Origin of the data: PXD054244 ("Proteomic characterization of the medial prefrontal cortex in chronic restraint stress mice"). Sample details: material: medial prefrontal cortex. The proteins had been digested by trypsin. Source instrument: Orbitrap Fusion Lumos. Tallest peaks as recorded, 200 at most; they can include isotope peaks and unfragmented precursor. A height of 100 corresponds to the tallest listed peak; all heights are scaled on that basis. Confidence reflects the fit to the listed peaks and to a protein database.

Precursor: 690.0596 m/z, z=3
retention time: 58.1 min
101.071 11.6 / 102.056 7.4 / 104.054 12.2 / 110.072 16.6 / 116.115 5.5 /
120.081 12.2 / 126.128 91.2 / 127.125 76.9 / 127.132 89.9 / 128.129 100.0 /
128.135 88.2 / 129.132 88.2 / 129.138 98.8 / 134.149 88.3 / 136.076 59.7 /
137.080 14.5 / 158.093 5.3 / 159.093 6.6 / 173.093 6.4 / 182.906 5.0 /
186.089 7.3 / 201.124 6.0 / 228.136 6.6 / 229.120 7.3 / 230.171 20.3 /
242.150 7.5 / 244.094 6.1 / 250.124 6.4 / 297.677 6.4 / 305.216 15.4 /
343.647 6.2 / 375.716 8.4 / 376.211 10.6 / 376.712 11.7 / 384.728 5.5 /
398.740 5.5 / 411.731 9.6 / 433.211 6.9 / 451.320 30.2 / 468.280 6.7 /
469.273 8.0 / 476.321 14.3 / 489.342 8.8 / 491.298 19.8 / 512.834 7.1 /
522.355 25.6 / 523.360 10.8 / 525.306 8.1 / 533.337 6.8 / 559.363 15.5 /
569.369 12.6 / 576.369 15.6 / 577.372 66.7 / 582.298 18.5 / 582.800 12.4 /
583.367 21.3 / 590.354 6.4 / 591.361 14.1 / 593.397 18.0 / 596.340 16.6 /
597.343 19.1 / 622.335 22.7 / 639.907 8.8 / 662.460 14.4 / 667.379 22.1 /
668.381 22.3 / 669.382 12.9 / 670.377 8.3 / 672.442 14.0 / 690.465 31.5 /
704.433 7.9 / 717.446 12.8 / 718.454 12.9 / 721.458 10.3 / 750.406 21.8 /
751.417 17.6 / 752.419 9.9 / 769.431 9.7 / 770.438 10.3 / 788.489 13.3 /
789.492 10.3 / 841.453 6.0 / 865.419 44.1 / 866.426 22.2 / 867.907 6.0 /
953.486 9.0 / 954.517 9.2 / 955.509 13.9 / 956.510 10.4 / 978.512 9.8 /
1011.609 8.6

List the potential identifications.
1) (+304.21)-WMQDLNAAIQAAK(+304.21)	almost certain

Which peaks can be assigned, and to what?
101.071 (Q immonium); 104.054 (M immonium); 126.128 (reporter); 127.125 (reporter); 127.132 (reporter); 128.129 (reporter); 128.135 (reporter); 129.132 (reporter); 129.138 (reporter); 134.149 (reporter); 159.093 (W immonium); 305.216 (tag ion); 451.320 (y1); 491.298 (b1); 522.355 (y2); 523.360 (y2 isotope); 576.369 (y3-NH3); 593.397 (y3); 622.335 (b2); 704.433 (y4-NH3); 721.458 (y4); 750.406 (b3); 751.417 (b3 isotope); 752.419 (b3 2nd isotope); 865.419 (b4); 866.426 (b4 isotope); 978.512 (b5)

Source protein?
FERM, ARHGEF and pleckstrin domain-containing protein 2 (Farp2, Q91VS8), residues 846 to 858.